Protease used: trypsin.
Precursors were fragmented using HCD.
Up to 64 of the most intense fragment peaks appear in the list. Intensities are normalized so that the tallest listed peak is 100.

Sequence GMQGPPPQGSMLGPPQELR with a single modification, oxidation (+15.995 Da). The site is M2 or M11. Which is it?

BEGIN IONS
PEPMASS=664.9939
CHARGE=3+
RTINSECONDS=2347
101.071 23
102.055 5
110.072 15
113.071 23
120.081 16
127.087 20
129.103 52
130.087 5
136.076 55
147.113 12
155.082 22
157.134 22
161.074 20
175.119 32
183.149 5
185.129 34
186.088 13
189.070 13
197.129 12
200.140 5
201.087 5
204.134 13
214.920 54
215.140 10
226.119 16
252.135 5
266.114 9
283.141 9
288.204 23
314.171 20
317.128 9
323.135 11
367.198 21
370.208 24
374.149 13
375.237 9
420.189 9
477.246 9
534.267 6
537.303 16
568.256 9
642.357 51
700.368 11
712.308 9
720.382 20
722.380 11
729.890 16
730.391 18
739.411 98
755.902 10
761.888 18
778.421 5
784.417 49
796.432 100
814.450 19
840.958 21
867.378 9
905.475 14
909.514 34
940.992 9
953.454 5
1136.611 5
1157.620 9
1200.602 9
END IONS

M11 bears the modification, and the peptide is GMQGPPPQGSM[Oxidation]LGPPQELR. The fragment evidence, b2 at 189.070, b4 at 374.149 and y14++ at 761.888, agrees with M11 but not with M2.

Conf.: 99%
Interpreted peaks: {"101.071": "Imm-Q", "102.055": "Imm-E", "161.074": "a2", "175.119": "y1", "189.070": "b2", "252.135": "int. GPP", "283.141": "int. QGP", "288.204": "y2", "317.128": "b3", "370.208": "y6++", "374.149": "b4", "477.246": "int. PPPQG", "568.256": "b6", "642.357": "y5", "722.380": "y6-NH3", "729.890": "y14-CH4SO++", "730.391": "y14-CH4SO++ 13C", "739.411": "y6", "761.888": "y14++", "778.421": "y7-H2O", "796.432": "y7", "909.514": "y8", "1136.611": "y11-CH4SO", "1200.602": "y11"}